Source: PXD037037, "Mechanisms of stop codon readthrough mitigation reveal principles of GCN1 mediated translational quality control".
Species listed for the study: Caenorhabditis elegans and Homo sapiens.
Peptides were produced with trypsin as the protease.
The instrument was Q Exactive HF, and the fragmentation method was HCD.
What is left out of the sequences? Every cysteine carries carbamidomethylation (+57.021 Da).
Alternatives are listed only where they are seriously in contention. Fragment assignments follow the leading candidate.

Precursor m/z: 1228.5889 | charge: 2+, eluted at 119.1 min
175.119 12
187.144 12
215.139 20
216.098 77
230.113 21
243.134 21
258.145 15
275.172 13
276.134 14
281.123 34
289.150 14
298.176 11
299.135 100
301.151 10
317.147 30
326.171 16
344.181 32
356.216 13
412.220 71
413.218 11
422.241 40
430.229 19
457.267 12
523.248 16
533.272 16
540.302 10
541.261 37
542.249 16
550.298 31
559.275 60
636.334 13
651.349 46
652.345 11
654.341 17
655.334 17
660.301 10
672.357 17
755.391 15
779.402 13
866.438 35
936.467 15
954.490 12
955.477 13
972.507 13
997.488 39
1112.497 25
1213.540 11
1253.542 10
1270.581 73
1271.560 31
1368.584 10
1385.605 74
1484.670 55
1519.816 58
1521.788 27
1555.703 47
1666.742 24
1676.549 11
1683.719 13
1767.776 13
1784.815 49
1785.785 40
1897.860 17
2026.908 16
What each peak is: {"275.172": "y2+", "422.241": "y3+", "550.298": "y4+", "651.349": "y5+", "779.402": "y6+", "866.438": "y7+", "997.488": "y8+", "1112.497": "y9+", "1213.540": "y10+", "1270.581": "y11+", "1385.605": "y12+", "1484.670": "y13+", "1555.703": "y14+", "1784.815": "y16+", "2026.908": "y18+", "216.098": "b2+", "317.147": "b3+", "430.229": "b4+", "559.275": "b5+", "672.357": "b6+", "972.507": "b9+", "258.145": "y2-NH3+", "533.272": "y4-NH3+", "1253.542": "y11-NH3+", "1368.584": "y12-NH3+", "1666.742": "y15-NH3+", "1767.776": "y16-NH3+", "299.135": "b3-H2O+", "412.220": "b4-H2O+", "541.261": "b5-H2O+", "542.249": "b5-NH3+", "654.341": "b6-H2O+", "655.334": "b6-NH3+", "755.391": "b7-H2O+", "954.490": "b9-H2O+", "955.477": "b9-NH3+", "289.150": "a3+", "187.144": "TI-CO internal", "215.139": "TI internal", "230.113": "TQ internal", "243.134": "IE internal", "276.134": "QF internal", "301.151": "TQA internal", "326.171": "TIE-H2O internal", "344.181": "TIE internal", "356.216": "IEI internal", "457.267": "TIEI internal"}
Proposed peptide: NTTIEITQAVDGTDMSQTQFQK
Probability correct: 99%
Modified residues: none; Chemical formula: C102H166N28O40S; Theoretical neutral mass: 2455.1537 Da; Explained intensity: 80%; Cleavages seen: 18 of 21; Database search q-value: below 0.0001; Source protein: Nucleolar protein 16 (CELE_F49E2.5, A0A4V0IKJ7); Observed mass: 2455.163 Da; Order not fixed by the main ion series: N1-T2, T7-Q8, Q21-K22